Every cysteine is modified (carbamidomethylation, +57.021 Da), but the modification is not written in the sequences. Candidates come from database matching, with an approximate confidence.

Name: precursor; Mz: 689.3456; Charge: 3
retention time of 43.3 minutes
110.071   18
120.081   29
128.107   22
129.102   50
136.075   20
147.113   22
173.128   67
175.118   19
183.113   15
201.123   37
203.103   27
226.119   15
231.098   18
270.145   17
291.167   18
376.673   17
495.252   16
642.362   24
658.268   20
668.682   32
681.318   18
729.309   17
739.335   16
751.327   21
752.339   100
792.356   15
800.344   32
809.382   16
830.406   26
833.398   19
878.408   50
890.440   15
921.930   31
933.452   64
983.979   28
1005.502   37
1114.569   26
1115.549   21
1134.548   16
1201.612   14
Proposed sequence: VTSLCNRIEQIPCYNAK
Confidence: 0.90
Also possible: none found
Molecular formula: C87H144N26O28S2
Monoisotopic mass: 2065.0085 Da
Explained intensity: 43%
Backbone bonds with an ion: 6 of 16
Source protein: Nuclear pore complex protein Nup98-Nup96 (Nup98, Q6PFD9)
Position in protein: 1722-1738
Protein's organism: Mus musculus
Observed mass: 2065.015 Da
Matched peaks:
110.071   18 [unknown]
120.081   29 [unknown]
128.107   22 [unknown]
129.102   50 [y1-H2O]
136.075   20 [Imm-Y]
147.113   22 [y1]
173.128   67 [a2]
175.118   19 [unknown]
183.113   15 [b2-H2O]
201.123   37 [b2]
203.103   27 [unknown]
226.119   15 [unknown]
231.098   18 [unknown]
270.145   17 [b3-H2O]
291.167   18 [unknown]
376.673   17 [y6++]
495.252   16 [y4]
642.362   24 [unknown]
658.268   20 [unknown]
668.682   32 [unknown]
681.318   18 [unknown]
729.309   17 [unknown]
739.335   16 [unknown]
751.327   21 [unknown]
752.339   100 [y6]
792.356   15 [unknown]
800.344   32 [unknown]
809.382   16 [unknown]
830.406   26 [unknown]
833.398   19 [y13++]
878.408   50 [unknown]
890.440   15 [unknown]
921.930   31 [unknown]
933.452   64 [y15++]
983.979   28 [y16++]
1005.502   37 [unknown]
1114.569   26 [unknown]
1115.549   21 [unknown]
1134.548   16 [unknown]
1201.612   14 [unknown]
Probable co-eluting peptide: TEGDSPAAALSPQMHQEPVQQDFSGK/4 at m/z 689.57, with b2 231.10, y3 291.17, b7 658.27, y6 681.32, b8 729.31, b9 800.34, y7 809.38, y9 1005.50, y10 1134.55

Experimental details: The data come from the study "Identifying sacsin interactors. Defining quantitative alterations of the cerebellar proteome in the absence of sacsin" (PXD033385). The study covers Homo sapiens and Mus musculus. The sample: strain: C57BL/6; material: cerebellum; genotype: wild type; extract: whole tissue lysate (8 M urea); method: Orbitrap Exploris 480. The digest was prepared with trypsin. Acquired with HCD fragmentation.